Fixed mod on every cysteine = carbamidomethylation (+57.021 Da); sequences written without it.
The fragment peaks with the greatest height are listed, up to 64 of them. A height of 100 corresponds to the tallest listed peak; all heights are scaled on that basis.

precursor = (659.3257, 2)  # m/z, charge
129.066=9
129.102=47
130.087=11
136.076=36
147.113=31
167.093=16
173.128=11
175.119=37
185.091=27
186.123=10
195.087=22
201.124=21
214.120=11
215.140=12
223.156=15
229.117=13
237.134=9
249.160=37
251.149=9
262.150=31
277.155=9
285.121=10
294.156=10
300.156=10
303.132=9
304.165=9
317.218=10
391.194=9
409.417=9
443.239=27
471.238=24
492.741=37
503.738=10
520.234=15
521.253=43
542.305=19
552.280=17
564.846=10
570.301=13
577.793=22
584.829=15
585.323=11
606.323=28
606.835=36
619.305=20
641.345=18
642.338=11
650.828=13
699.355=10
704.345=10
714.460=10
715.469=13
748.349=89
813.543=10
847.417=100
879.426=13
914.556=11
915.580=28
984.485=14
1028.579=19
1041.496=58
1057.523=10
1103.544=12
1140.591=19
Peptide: YLGHVEVEESR - 99%
Mods: none; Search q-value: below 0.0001; Protein's organism: Homo sapiens; Precursor neutral mass: 1316.637 Da; Residues whose order the peaks leave open: none
Peaks accounted for: 136.076 Imm-Y | 167.093 int(GH-CO) | 175.119 y1 | 195.087 int(GH) | 201.124 int(VE-CO) | 229.117 int(VE) | 237.134 int(HV) | 249.160 a2 | 262.150 y2 | 277.155 b2 | 294.156 int(GHV) | 391.194 y3 | 443.239 a4 | 471.238 b4 | 492.741 y8^2+ | 520.234 y4 | 521.253 y9^2+ | 542.305 a5 | 570.301 b5 | 577.793 y10^2+ | 619.305 y5 | 699.355 b6 | 748.349 y6 | 847.417 y7 | 984.485 y8 | 1041.496 y9

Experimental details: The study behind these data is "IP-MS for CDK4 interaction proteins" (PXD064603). Sampled organism(s): Homo sapiens. The digest was prepared with trypsin. How were the spectra acquired? On Orbitrap Fusion Lumos, using HCD.